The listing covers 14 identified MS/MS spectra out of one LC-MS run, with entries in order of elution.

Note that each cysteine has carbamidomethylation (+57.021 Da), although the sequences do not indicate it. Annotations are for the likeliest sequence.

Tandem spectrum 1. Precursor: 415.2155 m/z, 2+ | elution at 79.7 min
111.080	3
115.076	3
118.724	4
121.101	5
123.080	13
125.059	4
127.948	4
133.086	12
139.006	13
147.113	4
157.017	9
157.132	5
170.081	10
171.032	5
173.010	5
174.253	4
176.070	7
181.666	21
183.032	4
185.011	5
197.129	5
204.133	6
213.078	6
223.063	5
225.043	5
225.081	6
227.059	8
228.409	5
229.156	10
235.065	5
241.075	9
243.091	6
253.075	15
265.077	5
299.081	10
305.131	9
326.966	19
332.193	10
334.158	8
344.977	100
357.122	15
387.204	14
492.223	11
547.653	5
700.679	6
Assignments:
mz,ion
147.113,y1
197.129,a2
204.133,y2
332.193,y4
492.223,y5
Top candidate: [Gln->pyro-Glu]-QLICGAGK (confidence 0.90)

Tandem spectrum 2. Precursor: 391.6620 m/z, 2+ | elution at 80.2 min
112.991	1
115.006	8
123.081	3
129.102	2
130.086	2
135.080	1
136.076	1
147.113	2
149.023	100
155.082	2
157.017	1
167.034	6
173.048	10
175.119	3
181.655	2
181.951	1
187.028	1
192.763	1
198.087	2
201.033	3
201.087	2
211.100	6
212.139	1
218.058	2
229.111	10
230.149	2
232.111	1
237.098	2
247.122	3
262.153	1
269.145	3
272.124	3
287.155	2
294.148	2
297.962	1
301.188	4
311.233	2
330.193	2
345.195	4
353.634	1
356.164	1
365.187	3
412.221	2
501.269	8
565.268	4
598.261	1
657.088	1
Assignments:
mz,ion
129.102,y1-H2O
130.086,y1-NH3
147.113,y1
218.058,b2
230.149,y2-CH4SO
294.148,y2
301.188,y3-CH4SO
365.187,y3
501.269,y5-CH4SO
565.268,y5
Top candidate: GCAEAM[Oxidation]K (confidence 0.90)

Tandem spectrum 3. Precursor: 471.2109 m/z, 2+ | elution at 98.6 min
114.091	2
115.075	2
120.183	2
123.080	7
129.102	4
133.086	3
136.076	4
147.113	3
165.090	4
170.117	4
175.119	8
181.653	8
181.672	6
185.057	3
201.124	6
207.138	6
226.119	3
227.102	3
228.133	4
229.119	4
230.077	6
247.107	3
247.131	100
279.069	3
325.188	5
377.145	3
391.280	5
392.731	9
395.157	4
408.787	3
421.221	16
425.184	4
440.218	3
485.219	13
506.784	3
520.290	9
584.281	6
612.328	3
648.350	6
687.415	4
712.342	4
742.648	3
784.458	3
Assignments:
mz,ion
136.076,immonium Y
175.119,y1
230.077,b2
421.221,y3-CH4SO
485.219,y3
520.290,y4-CH4SO
584.281,y4
712.342,y5
Top candidate: DNQVYM[Oxidation]R (confidence 0.90)

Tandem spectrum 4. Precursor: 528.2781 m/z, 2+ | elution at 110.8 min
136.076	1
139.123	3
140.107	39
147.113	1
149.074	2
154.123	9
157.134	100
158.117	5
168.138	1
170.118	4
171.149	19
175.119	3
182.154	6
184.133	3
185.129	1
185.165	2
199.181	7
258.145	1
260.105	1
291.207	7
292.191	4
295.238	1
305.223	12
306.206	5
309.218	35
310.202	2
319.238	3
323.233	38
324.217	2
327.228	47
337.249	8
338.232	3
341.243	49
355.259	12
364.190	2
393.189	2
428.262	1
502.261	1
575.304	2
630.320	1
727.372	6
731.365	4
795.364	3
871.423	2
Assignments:
mz,ion
157.134,a2
175.119,y1
185.129,b2
364.190,y7^2
502.261,y4
630.320,y6
727.372,y7
871.423,y9
Top candidate: LAGSPGAPETR (confidence 0.98)

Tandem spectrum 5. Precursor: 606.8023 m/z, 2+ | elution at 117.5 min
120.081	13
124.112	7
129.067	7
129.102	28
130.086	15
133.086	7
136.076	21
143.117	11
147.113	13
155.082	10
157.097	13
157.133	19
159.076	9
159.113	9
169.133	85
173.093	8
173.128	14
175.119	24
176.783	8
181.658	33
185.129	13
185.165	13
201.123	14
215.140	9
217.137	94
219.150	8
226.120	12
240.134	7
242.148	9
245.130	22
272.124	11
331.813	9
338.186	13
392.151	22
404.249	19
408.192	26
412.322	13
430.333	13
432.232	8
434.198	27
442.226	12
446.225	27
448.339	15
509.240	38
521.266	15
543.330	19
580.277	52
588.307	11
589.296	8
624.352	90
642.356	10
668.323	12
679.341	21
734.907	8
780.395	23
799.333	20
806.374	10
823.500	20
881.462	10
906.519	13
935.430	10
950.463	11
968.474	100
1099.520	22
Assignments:
mz,ion
129.102,y1-H2O
130.086,y1-NH3
147.113,y1
217.137,a2
245.130,b2
408.192,y3
509.240,y4
580.277,y5
679.341,y6
780.395,y7
950.463,y9-H2O
968.474,y9
1099.520,y10
Top candidate: IMSTTVATCTK (confidence 0.99)

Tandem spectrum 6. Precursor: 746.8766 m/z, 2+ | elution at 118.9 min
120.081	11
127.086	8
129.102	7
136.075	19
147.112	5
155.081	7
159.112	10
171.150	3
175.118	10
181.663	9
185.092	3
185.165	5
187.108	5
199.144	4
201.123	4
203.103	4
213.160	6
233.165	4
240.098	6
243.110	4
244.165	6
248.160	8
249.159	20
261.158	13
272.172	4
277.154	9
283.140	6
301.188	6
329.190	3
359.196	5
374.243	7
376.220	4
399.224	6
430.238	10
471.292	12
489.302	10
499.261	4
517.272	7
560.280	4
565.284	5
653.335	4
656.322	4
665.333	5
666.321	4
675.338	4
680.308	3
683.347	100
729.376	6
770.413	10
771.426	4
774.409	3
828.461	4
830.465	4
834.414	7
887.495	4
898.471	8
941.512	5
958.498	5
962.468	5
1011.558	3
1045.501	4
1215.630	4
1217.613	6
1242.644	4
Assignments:
mz,ion
159.112,a2
175.118,y1
187.108,b2
430.238,y4
499.261,y5-H2O
517.272,y5
770.413,y8-CH4SO
834.414,y8
898.471,y9-CH4SO
962.468,y9
1011.558,y10-CH4SO
1045.501,b11-H2O
1242.644,y13-CH4SO
Top candidate: SVSGSLQGM[Oxidation]LSPTGR (confidence 0.90)

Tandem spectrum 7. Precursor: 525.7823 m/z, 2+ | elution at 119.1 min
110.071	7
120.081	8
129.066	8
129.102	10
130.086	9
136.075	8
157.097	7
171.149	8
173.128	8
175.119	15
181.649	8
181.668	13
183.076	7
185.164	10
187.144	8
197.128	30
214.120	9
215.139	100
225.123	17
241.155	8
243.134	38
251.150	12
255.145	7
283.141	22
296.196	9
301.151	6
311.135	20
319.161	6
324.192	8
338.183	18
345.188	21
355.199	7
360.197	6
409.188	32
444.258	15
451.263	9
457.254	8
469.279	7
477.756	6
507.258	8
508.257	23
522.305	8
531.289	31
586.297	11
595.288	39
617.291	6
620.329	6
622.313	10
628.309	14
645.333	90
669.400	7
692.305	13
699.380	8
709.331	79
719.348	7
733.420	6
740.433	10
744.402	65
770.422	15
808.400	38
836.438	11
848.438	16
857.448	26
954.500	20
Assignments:
mz,ion
110.071,immonium H
183.076,b2
283.141,a4
311.135,b4
451.263,y4-H2O
469.279,y4
669.400,y6
719.348,b8
740.433,y7
Top candidate: [Gln->pyro-Glu]-QAGAASLHLSL (confidence 0.90)
Likely also present: ELVNSVSM[Oxidation]R (2+, m/z 525.77): y1 175.119, b2 243.134, y3 409.188, y4 508.257, y5 595.288, y6 709.331, y7 808.400

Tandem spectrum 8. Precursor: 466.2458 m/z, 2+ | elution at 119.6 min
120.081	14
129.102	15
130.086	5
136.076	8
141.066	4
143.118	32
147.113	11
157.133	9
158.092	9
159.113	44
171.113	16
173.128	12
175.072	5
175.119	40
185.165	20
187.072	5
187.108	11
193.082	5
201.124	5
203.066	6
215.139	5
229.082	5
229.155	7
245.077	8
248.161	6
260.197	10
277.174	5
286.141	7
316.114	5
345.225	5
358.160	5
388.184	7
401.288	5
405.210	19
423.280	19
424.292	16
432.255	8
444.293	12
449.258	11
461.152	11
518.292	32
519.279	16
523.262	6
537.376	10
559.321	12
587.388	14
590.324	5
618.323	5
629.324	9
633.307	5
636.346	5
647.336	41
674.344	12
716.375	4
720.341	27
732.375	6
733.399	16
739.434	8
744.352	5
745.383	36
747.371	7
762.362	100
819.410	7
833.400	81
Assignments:
mz,ion
158.092,y1-NH3
159.113,a2
175.119,y1
187.108,b2
345.225,y3
444.293,y4
559.321,y5
674.344,y6
745.383,y7
Top candidate: SVADDVVAR (confidence 0.99)
Likely also present: VADELTER (2+, m/z 466.74): b2 171.113, b3 286.141, y3 405.210, y4 518.292, y5 647.336, y6 762.362, y7 833.400

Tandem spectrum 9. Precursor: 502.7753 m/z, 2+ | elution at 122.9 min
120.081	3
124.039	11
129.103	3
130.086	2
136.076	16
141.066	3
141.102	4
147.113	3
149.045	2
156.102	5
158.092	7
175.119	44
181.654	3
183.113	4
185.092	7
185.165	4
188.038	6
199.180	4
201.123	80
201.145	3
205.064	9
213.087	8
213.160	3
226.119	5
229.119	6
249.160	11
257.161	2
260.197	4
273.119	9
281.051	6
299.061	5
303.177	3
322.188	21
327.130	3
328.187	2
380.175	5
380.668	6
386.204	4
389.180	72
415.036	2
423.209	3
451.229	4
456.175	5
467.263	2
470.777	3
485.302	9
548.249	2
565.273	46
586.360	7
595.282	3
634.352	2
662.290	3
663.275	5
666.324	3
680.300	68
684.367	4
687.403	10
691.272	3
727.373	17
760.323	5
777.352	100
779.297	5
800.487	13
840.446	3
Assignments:
mz,ion
129.103,y1-H2O
130.086,y1-NH3
141.066,b2-CH4SO
147.113,y1
205.064,b2
260.197,y2
470.777,prec-CH4SO^2
586.360,y5
687.403,y6
800.487,y7
Top candidate: GM[Oxidation]LTTPQLK (confidence 0.90)
Likely also present: DIPDNEFR (2+, m/z 503.24): y1 175.119, b2 229.119, y2 322.188, y3 451.229, y4 565.273, y5 680.300, y6 777.352

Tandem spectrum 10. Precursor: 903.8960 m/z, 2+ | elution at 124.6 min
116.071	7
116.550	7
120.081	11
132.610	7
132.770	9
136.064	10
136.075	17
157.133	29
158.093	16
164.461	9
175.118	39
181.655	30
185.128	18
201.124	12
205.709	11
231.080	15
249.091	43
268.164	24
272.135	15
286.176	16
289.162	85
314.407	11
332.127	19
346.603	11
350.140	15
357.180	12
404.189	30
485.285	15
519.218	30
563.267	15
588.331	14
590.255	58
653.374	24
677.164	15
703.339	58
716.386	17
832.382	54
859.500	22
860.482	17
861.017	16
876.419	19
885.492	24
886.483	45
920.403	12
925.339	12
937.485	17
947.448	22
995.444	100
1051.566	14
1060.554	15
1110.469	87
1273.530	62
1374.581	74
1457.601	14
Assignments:
mz,ion
136.075,immonium Y
157.133,a2
158.093,y1-NH3
175.118,y1
185.128,b2
231.080,TM[Oxidation]-H2O internal
249.091,TM[Oxidation] internal
268.164,b3-H2O
272.135,y2-NH3
286.176,b3
289.162,y2
332.127,TM[Oxidation]T-H2O internal
350.140,TM[Oxidation]T internal
404.189,y3
519.218,y4
590.255,y5
703.339,y6
832.382,y7
995.444,y8
1110.469,y9
1273.530,y10
1374.581,y11
Top candidate: ALTM[Oxidation]TYDYELADDNR (confidence 0.99)

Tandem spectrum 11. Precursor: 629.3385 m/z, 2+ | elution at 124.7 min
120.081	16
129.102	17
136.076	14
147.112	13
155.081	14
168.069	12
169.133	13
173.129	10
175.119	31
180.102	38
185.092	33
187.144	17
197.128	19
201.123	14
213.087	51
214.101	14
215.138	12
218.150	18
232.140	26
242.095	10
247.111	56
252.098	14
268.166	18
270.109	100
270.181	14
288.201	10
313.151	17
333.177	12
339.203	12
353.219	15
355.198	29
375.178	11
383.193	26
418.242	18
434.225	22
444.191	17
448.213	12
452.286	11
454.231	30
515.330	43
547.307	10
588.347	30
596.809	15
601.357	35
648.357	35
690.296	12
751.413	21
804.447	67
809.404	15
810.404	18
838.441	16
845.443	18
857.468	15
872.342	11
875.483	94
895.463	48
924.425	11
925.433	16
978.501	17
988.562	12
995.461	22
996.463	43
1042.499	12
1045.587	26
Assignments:
mz,ion
129.102,y1-H2O
147.112,y1
185.092,a2
201.123,y2-NH3
213.087,b2
218.150,y2
252.098,b3-H2O
268.166,PGL internal
270.109,b3
333.177,y3
339.203,PGLA internal
355.198,a4
383.193,b4
434.225,y4
454.231,b5
547.307,y5
648.357,y6
804.447,y8
857.468,y9-H2O
875.483,y9
988.562,y10
1045.587,y11
Top candidate: DPGLAGVTITDAK (confidence 0.99)

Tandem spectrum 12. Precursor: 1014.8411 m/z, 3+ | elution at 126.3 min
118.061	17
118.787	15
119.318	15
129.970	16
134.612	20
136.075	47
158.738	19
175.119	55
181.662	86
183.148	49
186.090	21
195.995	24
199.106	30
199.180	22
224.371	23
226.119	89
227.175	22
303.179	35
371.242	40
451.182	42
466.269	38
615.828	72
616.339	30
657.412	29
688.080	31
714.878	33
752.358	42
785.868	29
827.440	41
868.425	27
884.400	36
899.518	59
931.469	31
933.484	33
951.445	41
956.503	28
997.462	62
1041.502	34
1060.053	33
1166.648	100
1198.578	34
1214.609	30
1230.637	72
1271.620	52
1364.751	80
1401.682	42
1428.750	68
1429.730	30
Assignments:
mz,ion
136.075,immonium Y
175.119,y1
303.179,y2
451.182,b4
466.269,PGPIT internal
615.828,y11^2
657.412,y6
714.878,y13^2
752.358,b7
827.440,y15^2
933.484,y8
1060.053,y20^2
1166.648,y11-CH4SO
1230.637,y11
1364.751,y13-CH4SO
1428.750,y13
Top candidate: YTDAVTTGDPGPITPQPTPLSM[Oxidation]EAVLAQR (confidence 0.90)

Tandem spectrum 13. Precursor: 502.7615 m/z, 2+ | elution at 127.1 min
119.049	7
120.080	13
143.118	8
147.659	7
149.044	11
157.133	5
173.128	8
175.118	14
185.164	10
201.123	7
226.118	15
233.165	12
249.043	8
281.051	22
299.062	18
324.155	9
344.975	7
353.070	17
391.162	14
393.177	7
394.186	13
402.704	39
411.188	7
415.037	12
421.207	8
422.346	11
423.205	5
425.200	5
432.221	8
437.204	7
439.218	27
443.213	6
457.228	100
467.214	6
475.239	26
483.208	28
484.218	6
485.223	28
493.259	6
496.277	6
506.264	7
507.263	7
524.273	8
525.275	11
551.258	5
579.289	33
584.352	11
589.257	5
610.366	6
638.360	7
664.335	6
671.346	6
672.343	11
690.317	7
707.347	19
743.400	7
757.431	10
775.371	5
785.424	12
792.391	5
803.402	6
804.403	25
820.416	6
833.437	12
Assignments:
mz,ion
120.080,immonium F
173.128,a2
175.118,y1
201.123,b2
394.186,y7-NH3^2
402.704,y7^2
432.221,y4
579.289,y5
690.317,y6-NH3
707.347,y6
804.403,y7
Top candidate: LSPQFAGER (confidence 0.99)

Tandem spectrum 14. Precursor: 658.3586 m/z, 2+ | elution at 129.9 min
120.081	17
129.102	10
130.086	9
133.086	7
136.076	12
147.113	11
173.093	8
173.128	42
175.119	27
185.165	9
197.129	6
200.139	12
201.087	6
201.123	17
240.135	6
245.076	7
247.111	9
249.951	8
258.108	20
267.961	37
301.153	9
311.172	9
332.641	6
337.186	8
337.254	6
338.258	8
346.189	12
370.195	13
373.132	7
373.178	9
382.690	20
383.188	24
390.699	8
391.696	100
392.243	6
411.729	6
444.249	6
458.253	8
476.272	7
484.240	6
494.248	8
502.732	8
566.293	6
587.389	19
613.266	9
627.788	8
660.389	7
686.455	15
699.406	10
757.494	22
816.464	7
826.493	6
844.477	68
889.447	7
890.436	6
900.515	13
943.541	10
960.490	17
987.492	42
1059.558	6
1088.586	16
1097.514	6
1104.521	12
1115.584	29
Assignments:
mz,ion
129.102,y1-H2O
130.086,y1-NH3
147.113,y1
173.128,a2
201.123,b2
240.135,b3-H2O
476.272,y4
484.240,PTGID internal
844.477,y8
943.541,y9
1115.584,y11
Top candidate: SIGDVPTGIDLTK (confidence 0.90)

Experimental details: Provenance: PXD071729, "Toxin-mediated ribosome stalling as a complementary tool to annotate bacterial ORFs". The biological source of the sample is Mycobacterium tuberculosis H37Rv. Cultures induced with anhydrotetracycline 36 h, labelled with azidohomoalanine 12 h; newly synthesized proteins captured on alkyne click-chemistry resin, on-column trypsin digestion; label-free LC-MS/MS on Orbitrap Eclipse. Protease for the digest: trypsin. Instrument of acquisition: Orbitrap Eclipse.